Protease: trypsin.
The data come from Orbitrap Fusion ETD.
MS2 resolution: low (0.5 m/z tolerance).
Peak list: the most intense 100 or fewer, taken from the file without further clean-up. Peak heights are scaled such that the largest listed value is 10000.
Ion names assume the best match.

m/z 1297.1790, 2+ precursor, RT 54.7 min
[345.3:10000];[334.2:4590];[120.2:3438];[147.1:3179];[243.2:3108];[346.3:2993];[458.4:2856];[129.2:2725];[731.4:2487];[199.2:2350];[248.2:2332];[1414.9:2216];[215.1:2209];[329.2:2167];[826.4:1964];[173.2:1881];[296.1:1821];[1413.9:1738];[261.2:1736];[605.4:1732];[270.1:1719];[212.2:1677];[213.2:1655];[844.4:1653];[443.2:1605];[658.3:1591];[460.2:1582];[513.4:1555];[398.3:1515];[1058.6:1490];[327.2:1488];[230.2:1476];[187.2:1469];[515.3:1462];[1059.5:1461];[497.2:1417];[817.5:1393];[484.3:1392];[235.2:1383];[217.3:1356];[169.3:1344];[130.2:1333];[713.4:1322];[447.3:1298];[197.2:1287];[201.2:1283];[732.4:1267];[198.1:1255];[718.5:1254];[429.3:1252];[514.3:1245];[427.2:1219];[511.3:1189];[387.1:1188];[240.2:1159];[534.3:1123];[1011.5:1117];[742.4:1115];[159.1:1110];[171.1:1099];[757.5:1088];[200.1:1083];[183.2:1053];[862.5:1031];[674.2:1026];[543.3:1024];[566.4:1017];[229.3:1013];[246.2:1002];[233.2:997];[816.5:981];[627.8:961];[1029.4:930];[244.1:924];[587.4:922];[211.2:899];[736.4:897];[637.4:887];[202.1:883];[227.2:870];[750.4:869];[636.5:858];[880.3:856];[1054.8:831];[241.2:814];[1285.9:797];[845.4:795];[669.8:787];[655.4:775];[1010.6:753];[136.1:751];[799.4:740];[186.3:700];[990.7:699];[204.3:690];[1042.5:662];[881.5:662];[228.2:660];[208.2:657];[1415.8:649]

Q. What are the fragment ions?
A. 147.1 (y1), 248.2 (y2), 345.3 (y3), 458.4 (y4), 605.4 (y5), 718.5 (y6), 817.5 (y7), 187.2 (b2), 334.2 (b3), 447.3 (b4), 534.3 (b5), 862.5 (b9), 129.2 (y1-H2O), 230.2 (y2-H2O), 327.2 (y3-H2O), 587.4 (y5-H2O), 799.4 (y7-H2O), 429.3 (b4-H2O), 731.4 (b8-H2O), 844.4 (b9-H2O), 159.1 (a2), 990.7 (a11), 120.2 (immonium F), 732.4 (b8-H2O isotope)

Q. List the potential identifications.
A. DAFLSGTGLVGPNSSQSGTVIFIPTK - high